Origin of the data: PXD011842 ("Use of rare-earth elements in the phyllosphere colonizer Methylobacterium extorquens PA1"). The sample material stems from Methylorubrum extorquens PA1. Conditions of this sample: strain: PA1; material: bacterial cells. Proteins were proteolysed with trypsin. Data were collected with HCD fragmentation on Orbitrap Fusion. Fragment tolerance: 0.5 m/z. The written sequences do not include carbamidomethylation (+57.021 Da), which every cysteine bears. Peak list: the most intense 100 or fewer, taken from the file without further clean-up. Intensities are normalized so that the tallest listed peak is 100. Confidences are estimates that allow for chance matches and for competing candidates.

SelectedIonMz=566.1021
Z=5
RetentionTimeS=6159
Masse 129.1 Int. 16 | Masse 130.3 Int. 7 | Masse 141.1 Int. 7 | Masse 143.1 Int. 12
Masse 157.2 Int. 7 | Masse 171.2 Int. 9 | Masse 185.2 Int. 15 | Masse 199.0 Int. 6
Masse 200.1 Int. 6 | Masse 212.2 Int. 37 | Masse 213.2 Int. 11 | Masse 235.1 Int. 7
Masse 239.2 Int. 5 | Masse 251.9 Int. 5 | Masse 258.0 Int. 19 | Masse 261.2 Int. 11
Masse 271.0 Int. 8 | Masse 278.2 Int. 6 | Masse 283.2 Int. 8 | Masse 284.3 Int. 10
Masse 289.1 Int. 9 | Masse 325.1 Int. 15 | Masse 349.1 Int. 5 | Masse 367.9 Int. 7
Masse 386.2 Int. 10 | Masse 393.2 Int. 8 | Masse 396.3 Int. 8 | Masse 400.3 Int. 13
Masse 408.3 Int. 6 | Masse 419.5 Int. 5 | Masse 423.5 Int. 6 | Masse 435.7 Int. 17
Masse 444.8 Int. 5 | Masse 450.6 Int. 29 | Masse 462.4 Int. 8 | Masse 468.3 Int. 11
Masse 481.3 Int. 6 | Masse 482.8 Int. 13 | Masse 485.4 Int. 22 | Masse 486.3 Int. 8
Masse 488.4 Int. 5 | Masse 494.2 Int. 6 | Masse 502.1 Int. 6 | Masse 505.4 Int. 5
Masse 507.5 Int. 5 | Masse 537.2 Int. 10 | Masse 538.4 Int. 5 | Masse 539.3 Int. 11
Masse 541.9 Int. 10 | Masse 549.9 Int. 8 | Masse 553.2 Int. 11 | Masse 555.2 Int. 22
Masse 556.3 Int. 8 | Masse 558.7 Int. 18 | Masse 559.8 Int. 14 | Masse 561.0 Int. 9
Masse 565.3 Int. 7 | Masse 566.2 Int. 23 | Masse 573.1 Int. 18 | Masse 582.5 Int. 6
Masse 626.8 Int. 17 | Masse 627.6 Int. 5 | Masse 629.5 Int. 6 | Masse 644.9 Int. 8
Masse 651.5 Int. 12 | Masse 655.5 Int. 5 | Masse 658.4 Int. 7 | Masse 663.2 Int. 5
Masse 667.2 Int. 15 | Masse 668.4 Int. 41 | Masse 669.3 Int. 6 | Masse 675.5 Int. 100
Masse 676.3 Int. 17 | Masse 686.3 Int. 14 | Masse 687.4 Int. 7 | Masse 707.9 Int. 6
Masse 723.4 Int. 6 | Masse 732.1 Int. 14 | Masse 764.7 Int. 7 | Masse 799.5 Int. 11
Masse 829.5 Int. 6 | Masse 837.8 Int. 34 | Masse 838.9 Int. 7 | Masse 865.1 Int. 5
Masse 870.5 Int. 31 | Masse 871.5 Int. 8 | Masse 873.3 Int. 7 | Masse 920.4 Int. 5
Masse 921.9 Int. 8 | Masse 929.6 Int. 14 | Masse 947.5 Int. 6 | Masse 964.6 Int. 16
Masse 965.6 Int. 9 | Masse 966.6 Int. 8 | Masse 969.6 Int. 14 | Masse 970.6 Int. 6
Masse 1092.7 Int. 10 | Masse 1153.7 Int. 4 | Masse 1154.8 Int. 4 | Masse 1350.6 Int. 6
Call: no reliable match
Observed mass: 2825.474 Da